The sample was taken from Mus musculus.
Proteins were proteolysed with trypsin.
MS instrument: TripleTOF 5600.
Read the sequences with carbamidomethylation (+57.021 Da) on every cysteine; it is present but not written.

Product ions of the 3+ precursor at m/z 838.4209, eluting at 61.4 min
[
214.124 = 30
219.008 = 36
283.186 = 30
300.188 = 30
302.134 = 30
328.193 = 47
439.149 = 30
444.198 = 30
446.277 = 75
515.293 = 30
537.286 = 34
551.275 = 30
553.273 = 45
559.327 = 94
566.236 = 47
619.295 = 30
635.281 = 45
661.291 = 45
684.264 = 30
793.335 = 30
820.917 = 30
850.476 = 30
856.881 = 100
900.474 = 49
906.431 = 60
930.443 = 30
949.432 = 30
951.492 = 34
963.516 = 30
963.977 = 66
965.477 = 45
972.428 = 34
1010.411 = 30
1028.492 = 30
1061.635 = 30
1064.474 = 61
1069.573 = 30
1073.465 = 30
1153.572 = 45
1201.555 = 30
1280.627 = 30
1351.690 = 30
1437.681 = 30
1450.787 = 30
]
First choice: IDVLFNVAGFVHHGTILDCEEK, probability 90%
Mods: only the fixed ones; Mass error: -0.5 ppm; Cleavages seen: 6 of 21; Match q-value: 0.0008; Protein: Dehydrogenase/reductase SDR family member 6 (Bdh2, Q8JZV9); Organism: Mus musculus; Neutral mass: 2512.241 Da; Stretches of unproven order: I1-V3, L4-F10, V11-H12, G14-T15, L17-K22
Fragment assignments:
| m/z | ion |
|---|---|
| 300.19 | a3 |
| 328.19 | b3 |
| 661.29 | y11-17^2+ |
| 793.34 | y6 |
| 906.43 | y7 |
| 1028.49 | y18-17^2+ |
| 1064.47 | y9 |
| 1201.56 | y10 |
| 1437.68 | y12 |